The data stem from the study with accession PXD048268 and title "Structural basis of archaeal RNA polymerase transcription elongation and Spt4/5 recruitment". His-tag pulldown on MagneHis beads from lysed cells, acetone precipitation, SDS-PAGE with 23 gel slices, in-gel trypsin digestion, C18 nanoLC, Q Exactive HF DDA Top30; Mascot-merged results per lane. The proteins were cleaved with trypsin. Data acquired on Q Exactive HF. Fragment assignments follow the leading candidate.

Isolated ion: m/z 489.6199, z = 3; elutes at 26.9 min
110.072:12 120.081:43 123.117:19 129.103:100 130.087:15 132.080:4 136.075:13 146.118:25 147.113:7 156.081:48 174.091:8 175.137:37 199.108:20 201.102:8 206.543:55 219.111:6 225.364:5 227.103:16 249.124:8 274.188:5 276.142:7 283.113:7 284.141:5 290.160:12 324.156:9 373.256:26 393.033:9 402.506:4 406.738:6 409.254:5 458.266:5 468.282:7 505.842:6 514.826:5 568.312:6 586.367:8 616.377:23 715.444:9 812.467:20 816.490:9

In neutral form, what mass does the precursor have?
1465.838 Da, where the mass equals 3 times (m/z − 1.00728).

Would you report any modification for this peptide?
Yes, report oxidation on M1.

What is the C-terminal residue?
The residue is arginine (R).

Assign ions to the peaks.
{"136.075": "immonium Y", "274.188": "y2", "283.113": "a2", "373.256": "y3", "468.282": "precursor-CH4SO+++", "514.826": "y9++", "616.377": "y5", "715.444": "y6", "816.490": "y7"}

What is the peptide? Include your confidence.
1) M(ox)YKIVTVKDVVR - almost certain, 99%

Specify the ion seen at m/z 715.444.
That's y6 at m/z 715.444, in other words the last 6 residues (VKDVVR), charge 1+.

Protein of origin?
DNA-directed RNA polymerase subunit Rpo7 (rpo7, Q8U439), residues 1 to 12.